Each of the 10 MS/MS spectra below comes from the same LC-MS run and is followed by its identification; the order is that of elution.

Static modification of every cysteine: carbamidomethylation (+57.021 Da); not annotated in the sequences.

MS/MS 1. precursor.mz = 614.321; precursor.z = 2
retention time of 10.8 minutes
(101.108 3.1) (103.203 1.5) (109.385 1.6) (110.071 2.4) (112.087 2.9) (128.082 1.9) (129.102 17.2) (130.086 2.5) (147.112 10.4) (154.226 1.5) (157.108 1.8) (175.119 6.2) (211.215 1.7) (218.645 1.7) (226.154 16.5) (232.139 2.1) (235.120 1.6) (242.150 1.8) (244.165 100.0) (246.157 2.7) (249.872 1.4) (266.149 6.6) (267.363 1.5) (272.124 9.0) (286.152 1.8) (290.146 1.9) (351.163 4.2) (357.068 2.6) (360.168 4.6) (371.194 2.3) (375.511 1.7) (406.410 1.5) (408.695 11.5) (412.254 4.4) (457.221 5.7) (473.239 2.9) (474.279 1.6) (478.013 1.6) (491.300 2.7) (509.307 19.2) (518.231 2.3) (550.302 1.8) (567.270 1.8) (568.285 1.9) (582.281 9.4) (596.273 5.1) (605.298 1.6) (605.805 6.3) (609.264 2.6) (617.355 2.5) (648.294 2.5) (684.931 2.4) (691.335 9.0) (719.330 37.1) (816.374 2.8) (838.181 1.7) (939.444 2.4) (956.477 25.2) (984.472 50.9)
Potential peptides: {"RESTSSAPPAPK": 0.99}
Mods: none
Theoretical neutral mass: 1226.6255 Da
Explained peaks: imm K = 101.108 | imm R-NH3 = 112.087 | y1-H2O = 129.102 | y1-NH3 = 130.086 | y1 = 147.112 | y2-H2O = 226.154 | y2 = 244.165 | int. APP = 266.149 | b2 = 286.152 | b7-H2O(2+) = 351.163 | b7(2+) = 360.168 | b8(2+) = 408.695 | y4 = 412.254 | b9(2+) = 457.221 | y5 = 509.307 | precursor-NH3(2+) = 605.805 | b6 = 648.294 | a7 = 691.335 | b7 = 719.330 | a10 = 956.477 | b10 = 984.472

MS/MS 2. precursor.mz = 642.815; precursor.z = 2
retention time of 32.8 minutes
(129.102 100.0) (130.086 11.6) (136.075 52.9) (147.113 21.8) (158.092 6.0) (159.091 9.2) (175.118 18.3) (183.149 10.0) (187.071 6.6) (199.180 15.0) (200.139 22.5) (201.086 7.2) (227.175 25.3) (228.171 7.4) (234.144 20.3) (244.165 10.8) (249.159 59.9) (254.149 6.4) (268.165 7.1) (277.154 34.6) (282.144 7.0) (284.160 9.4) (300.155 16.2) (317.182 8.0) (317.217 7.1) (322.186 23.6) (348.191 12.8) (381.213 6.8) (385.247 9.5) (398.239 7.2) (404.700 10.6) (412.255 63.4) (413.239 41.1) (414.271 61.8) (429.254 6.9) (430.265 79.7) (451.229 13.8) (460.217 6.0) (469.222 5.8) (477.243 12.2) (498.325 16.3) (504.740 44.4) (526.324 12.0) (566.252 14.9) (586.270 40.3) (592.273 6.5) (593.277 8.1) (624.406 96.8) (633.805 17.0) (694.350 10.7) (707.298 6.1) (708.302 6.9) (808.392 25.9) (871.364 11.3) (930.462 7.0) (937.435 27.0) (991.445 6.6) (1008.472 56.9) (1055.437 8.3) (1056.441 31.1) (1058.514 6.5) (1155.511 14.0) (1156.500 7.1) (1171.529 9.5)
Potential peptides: {"LYAENKDEFR": 0.99}
Mods: none
Theoretical neutral mass: 1283.6146 Da
Protein's organism: Marchantia polymorpha
Explained peaks: imm Y = 136.075 | y1-NH3 = 158.092 | y1 = 175.118 | a2 = 249.159 | b2 = 277.154 | y2 = 322.186 | b3 = 348.191 | y6(2+) = 404.700 | y3 = 451.229 | y7-H2O(2+) = 460.217 | y7(2+) = 469.222 | y8(2+) = 504.740 | y4 = 566.252 | y9(2+) = 586.270 | precursor-H2O(2+) = 633.805 | y5 = 694.350 | y6 = 808.392 | y7 = 937.435 | y8-NH3 = 991.445 | y8 = 1008.472 | y9 = 1171.529

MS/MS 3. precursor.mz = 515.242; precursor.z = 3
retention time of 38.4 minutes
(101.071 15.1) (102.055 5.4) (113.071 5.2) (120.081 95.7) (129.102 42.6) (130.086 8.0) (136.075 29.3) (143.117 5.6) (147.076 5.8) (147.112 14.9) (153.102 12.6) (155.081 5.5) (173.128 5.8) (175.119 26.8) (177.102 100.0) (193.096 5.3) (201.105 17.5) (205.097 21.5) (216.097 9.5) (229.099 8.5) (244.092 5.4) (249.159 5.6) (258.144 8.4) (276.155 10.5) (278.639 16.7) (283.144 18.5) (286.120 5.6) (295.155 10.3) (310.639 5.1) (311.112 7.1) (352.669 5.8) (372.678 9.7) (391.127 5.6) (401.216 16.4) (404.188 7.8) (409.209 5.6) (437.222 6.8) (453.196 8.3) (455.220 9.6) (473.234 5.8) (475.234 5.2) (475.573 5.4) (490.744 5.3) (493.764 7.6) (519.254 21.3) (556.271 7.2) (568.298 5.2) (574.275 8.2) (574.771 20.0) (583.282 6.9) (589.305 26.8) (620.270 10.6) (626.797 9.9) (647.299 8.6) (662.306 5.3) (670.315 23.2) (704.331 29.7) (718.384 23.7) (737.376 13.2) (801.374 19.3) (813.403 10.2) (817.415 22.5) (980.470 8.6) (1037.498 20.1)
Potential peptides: {"GFSSQGYIDGKNDR": 0.99}
Mods: none
Theoretical neutral mass: 1542.7063 Da
Protein's organism: Marchantia polymorpha
Explained peaks: imm Q = 101.071 | imm F = 120.081 | imm Y = 136.075 | y1 = 175.119 | a2 = 177.102 | b2 = 205.097 | int. SQ = 216.097 | y5(2+) = 295.155 | y6(2+) = 352.669 | y3 = 404.188 | y7(2+) = 409.209 | y8(2+) = 490.744 | y9(2+) = 519.254 | y10-H2O(2+) = 574.275 | y10-NH3(2+) = 574.771 | y10(2+) = 583.282 | y5 = 589.305 | y11(2+) = 626.797 | y12(2+) = 670.315 | y6 = 704.331 | y7 = 817.415 | y8 = 980.470 | y9 = 1037.498

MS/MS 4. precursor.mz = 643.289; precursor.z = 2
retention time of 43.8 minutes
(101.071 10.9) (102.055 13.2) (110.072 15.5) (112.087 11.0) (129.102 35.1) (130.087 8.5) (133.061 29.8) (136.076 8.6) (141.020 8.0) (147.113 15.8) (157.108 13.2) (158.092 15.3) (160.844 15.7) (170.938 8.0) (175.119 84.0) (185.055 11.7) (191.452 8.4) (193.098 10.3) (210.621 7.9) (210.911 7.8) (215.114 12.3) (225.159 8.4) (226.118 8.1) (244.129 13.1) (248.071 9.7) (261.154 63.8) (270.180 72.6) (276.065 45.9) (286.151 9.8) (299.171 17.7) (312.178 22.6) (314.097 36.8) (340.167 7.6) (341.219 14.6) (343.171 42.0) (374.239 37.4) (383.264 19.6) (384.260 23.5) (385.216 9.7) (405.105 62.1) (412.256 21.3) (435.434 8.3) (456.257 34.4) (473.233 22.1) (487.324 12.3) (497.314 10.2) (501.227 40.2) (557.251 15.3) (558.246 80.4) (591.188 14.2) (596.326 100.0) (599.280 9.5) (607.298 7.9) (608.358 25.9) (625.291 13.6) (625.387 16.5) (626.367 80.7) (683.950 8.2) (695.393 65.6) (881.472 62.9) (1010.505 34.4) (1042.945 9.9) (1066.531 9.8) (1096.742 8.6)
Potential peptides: {"DCEWVGQVHR": 0.99}
Mods: only the fixed ones
Theoretical neutral mass: 1284.5670 Da
Protein's organism: Marchantia polymorpha
Explained peaks: imm Q = 101.071 | imm E = 102.055 | imm H = 110.072 | imm R-NH3 = 112.087 | y1-H2O = 157.108 | y1-NH3 = 158.092 | y1 = 175.119 | a2 = 248.071 | b2 = 276.065 | y2 = 312.178 | b3 = 405.105 | b4 = 591.188 | y5 = 596.326 | y6 = 695.393 | y7 = 881.472

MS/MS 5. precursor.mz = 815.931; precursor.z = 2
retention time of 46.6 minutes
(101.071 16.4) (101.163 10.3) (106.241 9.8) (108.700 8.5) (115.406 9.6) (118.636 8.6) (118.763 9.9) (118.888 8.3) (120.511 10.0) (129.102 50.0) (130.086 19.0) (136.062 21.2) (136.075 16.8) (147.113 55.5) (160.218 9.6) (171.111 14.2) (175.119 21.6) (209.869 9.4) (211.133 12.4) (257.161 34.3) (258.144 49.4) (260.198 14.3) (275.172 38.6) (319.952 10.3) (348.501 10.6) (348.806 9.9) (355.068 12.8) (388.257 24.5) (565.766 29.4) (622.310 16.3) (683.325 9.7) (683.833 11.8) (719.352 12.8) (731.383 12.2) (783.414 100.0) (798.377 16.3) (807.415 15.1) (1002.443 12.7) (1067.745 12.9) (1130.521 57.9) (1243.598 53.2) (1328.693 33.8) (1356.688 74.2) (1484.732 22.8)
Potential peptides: {"VAYNDRPNAELIQK": 0.90}
Mods: none
Theoretical neutral mass: 1629.8475 Da
Explained peaks: imm Q = 101.071 | y1-H2O = 129.102 | y1-NH3 = 130.086 | imm Y = 136.075 | y1 = 147.113 | b2 = 171.111 | y2-H2O = 257.161 | y2-NH3 = 258.144 | y2 = 275.172 | y3 = 388.257 | b10(2+) = 565.766 | b11(2+) = 622.310 | b6 = 719.352 | b7-H2O = 798.377 | precursor-NH3(2+) = 807.415 | b10 = 1130.521 | b11 = 1243.598 | a12 = 1328.693 | b12 = 1356.688 | b13 = 1484.732

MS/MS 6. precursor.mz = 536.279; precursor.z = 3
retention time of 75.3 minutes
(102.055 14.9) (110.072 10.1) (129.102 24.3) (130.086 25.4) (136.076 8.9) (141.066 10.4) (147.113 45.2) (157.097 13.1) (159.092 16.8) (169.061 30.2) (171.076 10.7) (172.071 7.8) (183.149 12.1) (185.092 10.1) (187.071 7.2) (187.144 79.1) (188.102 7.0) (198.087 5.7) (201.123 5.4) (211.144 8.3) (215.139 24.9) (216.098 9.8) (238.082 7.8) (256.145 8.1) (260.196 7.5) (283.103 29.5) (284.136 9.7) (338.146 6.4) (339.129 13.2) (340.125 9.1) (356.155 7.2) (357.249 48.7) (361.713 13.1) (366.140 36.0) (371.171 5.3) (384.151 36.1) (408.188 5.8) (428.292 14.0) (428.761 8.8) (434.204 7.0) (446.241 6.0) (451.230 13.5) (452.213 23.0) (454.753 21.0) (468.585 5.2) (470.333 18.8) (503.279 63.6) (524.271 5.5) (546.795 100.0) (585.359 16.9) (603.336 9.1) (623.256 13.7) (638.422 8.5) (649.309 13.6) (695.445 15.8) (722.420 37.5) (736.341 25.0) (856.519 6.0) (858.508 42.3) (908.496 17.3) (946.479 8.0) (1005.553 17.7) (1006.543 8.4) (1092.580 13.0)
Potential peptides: {"EGNTISPWHDIPLK": 0.99}
Mods: none
Theoretical neutral mass: 1605.8151 Da
Protein's organism: Marchantia polymorpha
Explained peaks: a1 = 102.055 | imm H = 110.072 | y1-H2O = 129.102 | y1-NH3 = 130.086 | y1 = 147.113 | int. SP-CO = 157.097 | imm W = 159.092 | b2-H2O = 169.061 | int. GN = 172.071 | int. IP-CO = 183.149 | int. SP = 185.092 | b2 = 187.071 | int. TI-CO = 187.144 | int. NT-CO = 188.102 | int. NT-H2O = 198.087 | int. IS = 201.123 | int. IP = 211.144 | int. TI = 215.139 | int. NT = 216.098 | y2 = 260.196 | b3-H2O = 283.103 | y3 = 357.249 | y6(2+) = 361.713 | int. SPW = 371.171 | b4-H2O = 384.151 | y7-NH3(2+) = 446.241 | y7(2+) = 454.753 | y4 = 470.333 | y8(2+) = 503.279 | y9(2+) = 546.795 | y5 = 585.359 | y10(2+) = 603.336 | int. PWHDI = 649.309 | y6 = 722.420 | y7 = 908.496 | y8 = 1005.553 | y9 = 1092.580

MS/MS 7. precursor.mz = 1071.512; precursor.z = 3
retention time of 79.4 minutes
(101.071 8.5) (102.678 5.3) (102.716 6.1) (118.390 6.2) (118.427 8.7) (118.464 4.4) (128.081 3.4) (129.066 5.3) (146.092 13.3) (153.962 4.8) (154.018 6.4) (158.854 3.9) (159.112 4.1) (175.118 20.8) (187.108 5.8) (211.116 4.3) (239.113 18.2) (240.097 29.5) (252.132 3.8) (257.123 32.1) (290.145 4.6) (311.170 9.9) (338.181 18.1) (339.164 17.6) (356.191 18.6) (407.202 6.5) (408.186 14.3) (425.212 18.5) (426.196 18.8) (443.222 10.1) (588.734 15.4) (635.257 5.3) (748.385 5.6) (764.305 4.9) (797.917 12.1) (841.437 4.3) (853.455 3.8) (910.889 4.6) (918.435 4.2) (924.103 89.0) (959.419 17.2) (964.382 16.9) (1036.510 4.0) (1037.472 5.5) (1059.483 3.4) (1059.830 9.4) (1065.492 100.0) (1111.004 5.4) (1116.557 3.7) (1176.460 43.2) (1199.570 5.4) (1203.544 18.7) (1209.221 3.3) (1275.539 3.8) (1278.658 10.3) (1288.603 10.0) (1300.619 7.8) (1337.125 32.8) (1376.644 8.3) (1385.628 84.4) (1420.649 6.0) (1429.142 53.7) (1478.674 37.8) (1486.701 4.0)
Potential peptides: {"QQVSPPGLGQFRPPPSTYVPDAEESEEDR": 0.99}
Mods: none
Theoretical neutral mass: 3211.5058 Da
Protein's organism: Marchantia polymorpha
Explained peaks: a1 = 101.071 | int. VS-CO = 159.112 | y1 = 175.118 | int. VS = 187.108 | b2-H2O = 239.113 | b2-NH3 = 240.097 | int. PPG = 252.132 | b2 = 257.123 | y2 = 290.145 | b3-H2O = 338.181 | b3-NH3 = 339.164 | b3 = 356.191 | b4-H2O = 425.212 | b4-NH3 = 426.196 | b4 = 443.222 | y10(2+) = 588.734 | y5 = 635.257 | y6 = 764.305 | y16(2+) = 910.889 | y17(2+) = 959.419 | y8 = 964.382 | y18(2+) = 1037.472 | precursor-H2O(3+) = 1065.492 | y19(2+) = 1111.004 | b21-NH3(2+) = 1116.557 | y10 = 1176.460 | y21(2+) = 1203.544 | y11 = 1275.539 | b12-NH3 = 1278.658 | y23(2+) = 1288.603 | y24(2+) = 1337.125 | y25-H2O(2+) = 1376.644 | y25(2+) = 1385.628 | y26-NH3(2+) = 1420.649 | y26(2+) = 1429.142

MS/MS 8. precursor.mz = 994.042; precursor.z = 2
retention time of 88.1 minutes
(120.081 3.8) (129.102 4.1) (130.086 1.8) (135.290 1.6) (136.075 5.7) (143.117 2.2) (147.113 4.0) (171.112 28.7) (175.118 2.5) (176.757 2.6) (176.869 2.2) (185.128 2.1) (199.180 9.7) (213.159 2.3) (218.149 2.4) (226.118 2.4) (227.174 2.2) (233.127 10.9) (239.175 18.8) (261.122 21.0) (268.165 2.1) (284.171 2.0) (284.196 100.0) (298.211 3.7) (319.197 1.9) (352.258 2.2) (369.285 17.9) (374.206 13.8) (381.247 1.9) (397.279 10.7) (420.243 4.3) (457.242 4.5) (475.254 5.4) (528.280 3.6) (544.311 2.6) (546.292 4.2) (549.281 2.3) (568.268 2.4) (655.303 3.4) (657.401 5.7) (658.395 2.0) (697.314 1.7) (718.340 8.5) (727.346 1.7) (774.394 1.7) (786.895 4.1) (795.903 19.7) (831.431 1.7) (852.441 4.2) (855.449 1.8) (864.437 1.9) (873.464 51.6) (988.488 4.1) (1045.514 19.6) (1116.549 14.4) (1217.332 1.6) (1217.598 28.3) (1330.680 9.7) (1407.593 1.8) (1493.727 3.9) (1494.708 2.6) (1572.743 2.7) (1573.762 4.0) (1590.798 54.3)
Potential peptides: {"VALIPYLTAGDPNLETTAK": 0.99}
Mods: none
Theoretical neutral mass: 1986.0674 Da
Protein's organism: Marchantia polymorpha
Explained peaks: y1-H2O = 129.102 | y1-NH3 = 130.086 | imm Y = 136.075 | a2 = 143.117 | y1 = 147.113 | b2 = 171.112 | int. AL = 185.128 | int. LI-CO = 199.180 | y2 = 218.149 | int. LI = 227.174 | int. PY-CO = 233.127 | int. PY = 261.122 | b3 = 284.196 | int. ALI = 298.211 | y3 = 319.197 | a4 = 369.285 | int. IPY = 374.206 | b4 = 397.279 | y4 = 420.243 | int. PYLT = 475.254 | int. PYLTA = 546.292 | y5 = 549.281 | b6 = 657.401 | y15-H2O(2+) = 786.895 | y15(2+) = 795.903 | y16(2+) = 852.441 | y8-H2O = 855.449 | y8 = 873.464 | y9 = 988.488 | y10 = 1045.514 | y11 = 1116.549 | y12 = 1217.598 | y13 = 1330.680 | y15-NH3 = 1573.762 | y15 = 1590.798

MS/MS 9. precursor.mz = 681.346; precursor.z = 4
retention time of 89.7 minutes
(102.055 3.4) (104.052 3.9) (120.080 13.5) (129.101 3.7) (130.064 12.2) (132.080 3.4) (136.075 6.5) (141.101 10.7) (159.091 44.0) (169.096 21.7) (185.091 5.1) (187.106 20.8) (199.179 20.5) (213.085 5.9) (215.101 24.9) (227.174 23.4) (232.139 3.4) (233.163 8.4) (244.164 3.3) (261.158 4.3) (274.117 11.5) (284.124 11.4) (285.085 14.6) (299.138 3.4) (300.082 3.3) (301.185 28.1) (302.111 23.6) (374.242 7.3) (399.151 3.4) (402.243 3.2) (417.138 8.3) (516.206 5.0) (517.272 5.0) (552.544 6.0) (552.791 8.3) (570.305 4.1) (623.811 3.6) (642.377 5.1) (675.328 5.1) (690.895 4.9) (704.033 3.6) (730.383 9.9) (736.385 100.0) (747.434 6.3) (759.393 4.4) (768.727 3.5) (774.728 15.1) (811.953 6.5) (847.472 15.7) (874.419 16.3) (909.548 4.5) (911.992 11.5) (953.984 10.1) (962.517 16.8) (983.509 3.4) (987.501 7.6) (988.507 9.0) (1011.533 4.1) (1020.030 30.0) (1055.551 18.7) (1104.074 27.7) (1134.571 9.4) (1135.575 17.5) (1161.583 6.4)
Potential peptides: {"VDWDPADTEAELLKRPEDLLDGPK": 0.99}
Mods: none
Theoretical neutral mass: 2721.3497 Da
Explained peaks: imm E = 102.055 | y1-H2O = 129.101 | int. PA-CO = 141.101 | imm W = 159.091 | int. PA = 169.096 | int. DP-CO = 185.091 | a2 = 187.106 | int. LL-CO = 199.179 | int. DP = 213.085 | b2 = 215.101 | int. LL = 227.174 | y2 = 244.164 | int. DW-CO = 274.117 | int. DPA = 284.124 | y3 = 301.185 | int. DW = 302.111 | int. DPAD = 399.151 | int. DWD = 417.138 | b4 = 516.206 | y10(2+) = 570.305 | y6 = 642.377 | y12(2+) = 690.895 | y19(3+) = 704.033 | y20(3+) = 736.385 | y13(2+) = 747.434 | y21(3+) = 774.728 | y14(2+) = 811.953 | y15(2+) = 847.472 | y16(2+) = 911.992 | y17(2+) = 962.517 | y18(2+) = 1020.030 | y19(2+) = 1055.551 | y20(2+) = 1104.074 | y21(2+) = 1161.583

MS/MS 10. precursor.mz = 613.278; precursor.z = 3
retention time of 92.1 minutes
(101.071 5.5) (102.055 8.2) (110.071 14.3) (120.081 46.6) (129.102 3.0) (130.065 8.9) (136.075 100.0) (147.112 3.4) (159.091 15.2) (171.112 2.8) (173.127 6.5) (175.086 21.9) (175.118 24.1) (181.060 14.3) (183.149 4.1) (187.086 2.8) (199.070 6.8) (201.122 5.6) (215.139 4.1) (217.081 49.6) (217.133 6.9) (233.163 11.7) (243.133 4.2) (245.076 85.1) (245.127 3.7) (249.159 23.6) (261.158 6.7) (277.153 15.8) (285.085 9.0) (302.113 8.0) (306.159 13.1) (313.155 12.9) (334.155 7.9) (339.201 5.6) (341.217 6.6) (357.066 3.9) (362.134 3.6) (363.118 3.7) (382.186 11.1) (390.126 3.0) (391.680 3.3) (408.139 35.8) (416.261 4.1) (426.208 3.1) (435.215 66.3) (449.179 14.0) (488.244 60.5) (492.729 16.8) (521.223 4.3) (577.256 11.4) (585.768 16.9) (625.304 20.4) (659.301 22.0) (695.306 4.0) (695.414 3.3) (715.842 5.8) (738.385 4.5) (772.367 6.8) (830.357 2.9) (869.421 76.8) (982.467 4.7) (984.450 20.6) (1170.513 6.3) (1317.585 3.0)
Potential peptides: {"DEYLFWDPFHPTDR": 0.99}
Mods: none
Theoretical neutral mass: 1836.8107 Da
Protein's organism: Marchantia polymorpha
Explained peaks: imm E = 102.055 | imm H = 110.071 | imm F = 120.081 | imm Y = 136.075 | imm W = 159.091 | y1 = 175.118 | a2 = 217.081 | int. PF-CO = 217.133 | int. LF-CO = 233.163 | b2 = 245.076 | int. PF = 245.127 | int. YL-CO = 249.159 | int. LF = 261.158 | int. YL = 277.153 | int. WD = 302.113 | int. FW-CO = 306.159 | y5(2+) = 313.155 | int. FW = 334.155 | int. PFH = 382.186 | b3-H2O = 390.126 | b3 = 408.139 | y7-H2O(2+) = 426.208 | y7(2+) = 435.215 | int. FWD = 449.179 | y4 = 488.244 | y8(2+) = 492.729 | b4 = 521.223 | y9-NH3(2+) = 577.256 | y9(2+) = 585.768 | y5 = 625.304 | y10(2+) = 659.301 | y11(2+) = 715.842 | y6 = 772.367 | y7 = 869.421 | y8 = 984.450 | y10 = 1317.585

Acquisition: Sample organism: Marchantia polymorpha. Sample conditions: run type: fraction series; material: thallus with rhizoids; pooled conditions: Tak-1, Tak-2, Mpfer-1, Mpmri-1; extract: strong cation exchange fractionation; fraction: SCX fraction 7. Proteolytic enzyme: trypsin. Fragment spectra were generated by HCD and measured on Q Exactive Plus.